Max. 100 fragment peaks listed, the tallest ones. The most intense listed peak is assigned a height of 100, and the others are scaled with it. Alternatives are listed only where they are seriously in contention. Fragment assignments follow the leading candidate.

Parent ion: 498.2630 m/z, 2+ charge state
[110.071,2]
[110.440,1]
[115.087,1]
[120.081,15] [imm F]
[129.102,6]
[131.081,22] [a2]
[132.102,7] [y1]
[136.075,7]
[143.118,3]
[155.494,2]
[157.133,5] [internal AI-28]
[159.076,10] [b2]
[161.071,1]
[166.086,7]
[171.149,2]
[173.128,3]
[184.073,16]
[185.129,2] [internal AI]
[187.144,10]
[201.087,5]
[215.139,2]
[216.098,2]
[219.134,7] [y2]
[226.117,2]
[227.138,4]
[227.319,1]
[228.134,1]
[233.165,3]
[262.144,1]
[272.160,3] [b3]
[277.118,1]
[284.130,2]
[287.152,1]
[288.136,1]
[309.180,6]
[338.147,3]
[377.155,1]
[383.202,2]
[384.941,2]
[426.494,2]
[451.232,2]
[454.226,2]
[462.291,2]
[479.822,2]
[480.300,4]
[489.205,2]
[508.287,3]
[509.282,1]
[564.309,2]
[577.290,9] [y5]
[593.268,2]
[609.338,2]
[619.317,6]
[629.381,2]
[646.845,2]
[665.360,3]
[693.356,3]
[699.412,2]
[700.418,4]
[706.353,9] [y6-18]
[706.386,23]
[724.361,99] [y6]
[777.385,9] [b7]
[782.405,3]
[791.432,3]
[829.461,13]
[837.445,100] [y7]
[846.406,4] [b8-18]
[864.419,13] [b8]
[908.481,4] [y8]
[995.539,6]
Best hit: SAIFRSDSL
Match probability: 99%
Lower-ranked matches: none close
Modifications: none
Calculated monoisotopic mass: 994.5084 Da
Precursor mass error: +3.1 ppm
Share of listed intensity explained: 62%
Backbone bonds with an ion: 6 of 8
Protein: Protein FAM83H (FAM83H, Q6ZRV2)
Organism: Homo sapiens
Stretches of unproven order: R5-D7

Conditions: Derived from Homo sapiens. Sample details: strain: CAMA-1; material: cell line; health: breast adenocarcinoma (HR+); treatment: abemaciclib. Undigested sample; no protease applied. Instrument = LTQ FT.